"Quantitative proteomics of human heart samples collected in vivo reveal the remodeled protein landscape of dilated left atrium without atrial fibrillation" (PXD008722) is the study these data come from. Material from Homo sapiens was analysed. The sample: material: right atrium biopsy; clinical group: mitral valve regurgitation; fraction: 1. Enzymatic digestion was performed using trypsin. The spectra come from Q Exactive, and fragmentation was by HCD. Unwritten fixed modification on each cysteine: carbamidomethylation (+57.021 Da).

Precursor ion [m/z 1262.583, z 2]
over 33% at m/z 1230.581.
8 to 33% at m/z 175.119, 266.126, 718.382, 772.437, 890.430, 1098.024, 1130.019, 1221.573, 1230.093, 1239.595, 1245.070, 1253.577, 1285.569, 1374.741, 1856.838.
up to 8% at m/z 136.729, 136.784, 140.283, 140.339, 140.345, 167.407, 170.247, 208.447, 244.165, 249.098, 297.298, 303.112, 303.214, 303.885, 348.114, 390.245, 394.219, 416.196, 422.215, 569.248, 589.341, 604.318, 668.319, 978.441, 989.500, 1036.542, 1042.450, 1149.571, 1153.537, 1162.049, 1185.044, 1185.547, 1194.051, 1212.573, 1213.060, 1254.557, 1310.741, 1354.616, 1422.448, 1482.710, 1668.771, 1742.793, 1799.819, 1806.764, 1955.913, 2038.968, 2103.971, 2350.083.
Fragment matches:
  175.119 y1
  303.214 y2
  390.245 y3
  589.341 y5
  718.382 y6
  890.430 y8
  989.500 y9
  1239.595 y11
  1354.616 y12
  1482.710 y13
  1668.771 y15
  1799.819 y16
  1856.838 y17
  1955.913 y18
  1130.019 y21²⁺
  1194.051 y22²⁺
  266.126 b2
  422.215 b4
  569.248 b5
  668.319 b6
  1042.450 b10
  1285.569 b12
  1806.764 b17
  1221.573 y11-H2O
  1098.024 y21-CH4SO²⁺
  1162.049 y22-CH4SO²⁺
  1185.044 y22-H2O²⁺
  1185.547 y22-NH3²⁺
  249.098 b2-NH3
  604.318 b6-CH4SO
  978.441 b10-CH4SO
  394.219 a4
  1230.581 precursor-CH4SO²⁺
  1253.577 precursor-H2O²⁺
Candidates, best first: {"HQGVM[+15.9949]VGMGQ[+0.9840]KDSYVGDEAQSKR": "98%"}
Modified residues: oxidation on M5 and deamidation on Q10
Theoretical neutral mass: 2523.1482 Da
Cleavages seen: 17 of 22
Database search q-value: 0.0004